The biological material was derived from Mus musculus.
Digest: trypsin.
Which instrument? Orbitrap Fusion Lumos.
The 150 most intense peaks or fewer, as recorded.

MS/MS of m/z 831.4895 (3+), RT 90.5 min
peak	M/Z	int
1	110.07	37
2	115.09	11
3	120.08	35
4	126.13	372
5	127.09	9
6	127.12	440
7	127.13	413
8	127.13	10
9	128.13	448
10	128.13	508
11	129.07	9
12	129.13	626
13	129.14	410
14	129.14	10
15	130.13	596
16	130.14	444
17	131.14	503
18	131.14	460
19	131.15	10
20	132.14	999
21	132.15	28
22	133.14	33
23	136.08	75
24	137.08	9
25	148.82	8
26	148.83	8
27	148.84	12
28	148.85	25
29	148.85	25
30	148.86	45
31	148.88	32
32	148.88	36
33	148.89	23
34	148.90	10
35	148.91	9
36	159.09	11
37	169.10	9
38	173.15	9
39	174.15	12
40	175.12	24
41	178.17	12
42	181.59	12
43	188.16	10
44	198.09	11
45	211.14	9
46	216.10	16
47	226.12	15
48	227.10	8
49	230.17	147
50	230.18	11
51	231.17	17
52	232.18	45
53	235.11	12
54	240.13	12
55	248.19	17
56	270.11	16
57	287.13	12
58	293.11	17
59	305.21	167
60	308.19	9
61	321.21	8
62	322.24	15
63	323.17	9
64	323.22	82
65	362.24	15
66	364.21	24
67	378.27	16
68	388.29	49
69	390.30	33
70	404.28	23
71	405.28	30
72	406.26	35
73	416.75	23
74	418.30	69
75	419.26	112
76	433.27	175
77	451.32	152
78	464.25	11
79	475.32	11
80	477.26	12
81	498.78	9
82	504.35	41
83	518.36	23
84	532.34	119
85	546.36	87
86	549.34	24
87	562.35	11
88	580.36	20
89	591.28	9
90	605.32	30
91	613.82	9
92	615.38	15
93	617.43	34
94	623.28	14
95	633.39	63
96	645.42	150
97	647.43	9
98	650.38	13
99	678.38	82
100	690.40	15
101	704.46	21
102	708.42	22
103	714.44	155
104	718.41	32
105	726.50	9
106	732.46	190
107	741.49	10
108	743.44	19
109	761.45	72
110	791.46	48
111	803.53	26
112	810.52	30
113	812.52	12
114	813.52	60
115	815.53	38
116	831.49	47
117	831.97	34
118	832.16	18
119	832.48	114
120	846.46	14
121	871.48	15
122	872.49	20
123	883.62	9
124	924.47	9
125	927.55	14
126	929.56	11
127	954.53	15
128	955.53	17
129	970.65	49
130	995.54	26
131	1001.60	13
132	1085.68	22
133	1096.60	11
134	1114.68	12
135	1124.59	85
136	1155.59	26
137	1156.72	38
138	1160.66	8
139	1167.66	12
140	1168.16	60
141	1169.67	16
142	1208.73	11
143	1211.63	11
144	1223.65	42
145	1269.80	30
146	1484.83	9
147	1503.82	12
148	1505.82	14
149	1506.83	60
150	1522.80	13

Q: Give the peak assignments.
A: 451.32 = y1 +K[+304.2071], 883.62 = y2 +K[+304.2071], 970.65 = y3 +S, 1085.68 = y4 +D, 1156.72 = y5 +A, 1269.80 = y6 +L, 433.27 = b1 +[+304.2071]-Q, 546.36 = b2 +I, 633.39 = b3 +S, 761.45 = b4 +Q, 995.54 = b6 +AY, 1124.59 = b7 +E, 1223.65 = b8 +V, 1522.80 = b11 +LAD, 615.38 = b3-H2O, 743.44 = b4-H2O, 405.28 = a1, 518.36 = a2, 1096.60 = a7, 831.49 = precursor^3+, 287.13 = int. SQA, 136.08 = immonium Y, 305.21 = whole tag, 126.13 = tag reporter, 127.12 = tag reporter, 127.13 = tag reporter, 127.13 = tag reporter, 128.13 = tag reporter, 128.13 = tag reporter, 129.13 = tag reporter, 129.14 = tag reporter, 129.14 = tag reporter, 130.13 = tag reporter, 130.14 = tag reporter, 131.14 = tag reporter, 131.14 = tag reporter, 131.15 = tag reporter, 132.14 = tag reporter, 132.15 = tag reporter, 133.14 = tag reporter, 137.08 = immonium Y iso1

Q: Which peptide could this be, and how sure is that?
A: [+304.2071]-QISQAYEVLADSK[+304.2071]K[+304.2071] (99%)

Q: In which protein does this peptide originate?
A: DnaJ homolog subfamily A member 1 (Dnaja1, P63037), residues 47 to 60.

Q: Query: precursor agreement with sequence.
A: The expected m/z is 831.4895, making the error 0.0 ppm.

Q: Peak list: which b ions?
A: b1, b2, b3, b4, b6, b7, b8 and b11.